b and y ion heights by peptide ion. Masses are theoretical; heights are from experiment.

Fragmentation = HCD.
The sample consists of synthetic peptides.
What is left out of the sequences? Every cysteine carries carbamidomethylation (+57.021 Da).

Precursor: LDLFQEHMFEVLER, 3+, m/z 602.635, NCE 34
	175.119(716) y1
	229.118(825) b2
	304.162(89) y2
	342.202(102) b3
	417.246(209) y3
	516.314(358) y4
	530.766(398) y8²⁺
	595.287(70) y9²⁺
	645.357(324) y5
	659.316(132) y10²⁺
	732.851(676) y11²⁺
	789.393(303) y12²⁺
	792.425(1000) y6
	846.906(439) y13²⁺
	923.466(994) y7
	1060.524(808) y8
	1189.567(487) y9
	1290.582(48) b10
	1317.626(187) y10

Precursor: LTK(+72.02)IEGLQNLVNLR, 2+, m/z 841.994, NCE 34
	175.119(100) y1
	215.139(34) b2
	288.203(64) y2
	402.246(163) y3
	415.255(264) b3
	501.314(124) y4
	528.339(44) b4
	614.398(65) y5
	657.382(11) b5
	714.403(20) b6
	728.441(183) y6
	734.928(6) y12²⁺
	827.487(6) b7
	856.500(288) y7
	969.584(114) y8
	1026.605(712) y9
	1155.648(1000) y10
	1182.673(9) b10
	1268.732(546) y11
	1468.848(94) y12
	1569.896(6) y13

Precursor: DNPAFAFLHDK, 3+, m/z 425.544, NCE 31
	147.113(517) y1
	200.103(144) y3²⁺
	230.077(533) b2
	256.645(14) y4²⁺
	262.140(558) y2
	330.179(79) y5²⁺
	365.698(111) y6²⁺
	398.167(63) b4
	399.199(670) y3
	439.232(661) y7²⁺
	474.751(136) y8²⁺
	507.246(13) b9²⁺
	512.283(495) y4
	523.277(1000) y9²⁺
	580.298(95) y10²⁺
	659.351(754) y5
	730.388(790) y6
	877.457(917) y7
	948.494(694) y8

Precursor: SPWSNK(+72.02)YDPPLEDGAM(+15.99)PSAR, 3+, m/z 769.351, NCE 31
	175.119(1000) y1
	185.092(129) b2
	246.156(20) y2
	371.171(38) b3
	386.685(23) b6²⁺
	430.241(317) y4
	458.203(70) b4
	572.246(47) b5
	574.256(43) b9²⁺
	577.276(141) y5
	580.274(99) y11²⁺
	622.783(68) b10²⁺
	628.801(335) y12²⁺
	648.313(85) y6
	705.335(41) y7
	772.362(97) b6
	820.362(189) y8
	935.426(83) b7
	949.404(121) y9
	1050.453(339) b8
	1062.488(176) y10
	1147.505(21) b9
	1159.541(51) y11
	1256.594(42) y12
	1357.642(16) b11

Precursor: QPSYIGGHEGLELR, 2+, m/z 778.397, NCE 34
	175.119(663) y1
	226.119(78) b2
	288.203(376) y2
	417.246(67) y3
	427.230(60) y7²⁺
	484.251(116) y9²⁺
	540.793(56) y10²⁺
	587.351(230) y5
	714.367(256) y13²⁺
	716.394(148) y6
	853.453(124) y7
	910.474(194) y8
	967.496(1000) y9
	1080.580(322) y10
	1330.675(379) y12

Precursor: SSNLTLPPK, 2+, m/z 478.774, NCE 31
	147.113(444) y1
	175.071(143) b2
	244.166(252) y2
	289.114(141) b3
	334.721(29) y6²⁺
	341.218(1000) y3
	391.742(33) y7²⁺
	402.198(15) b4
	435.258(57) y8²⁺
	454.302(190) y4
	555.350(180) y5
	616.330(62) b6
	668.434(80) y6
	713.383(110) b7
	782.477(127) y7
	810.436(41) b8
	869.509(10) y8

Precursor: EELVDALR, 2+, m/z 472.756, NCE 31
	175.119(262) y1
	259.092(214) b2
	287.171(25) y5²⁺
	288.203(55) y2
	343.713(17) y6²⁺
	359.240(371) y3
	372.177(38) b3
	471.245(11) b4
	474.267(1000) y4
	573.336(563) y5
	657.309(1) b6
	686.420(350) y6
	770.393(9) b7
	815.462(25) y7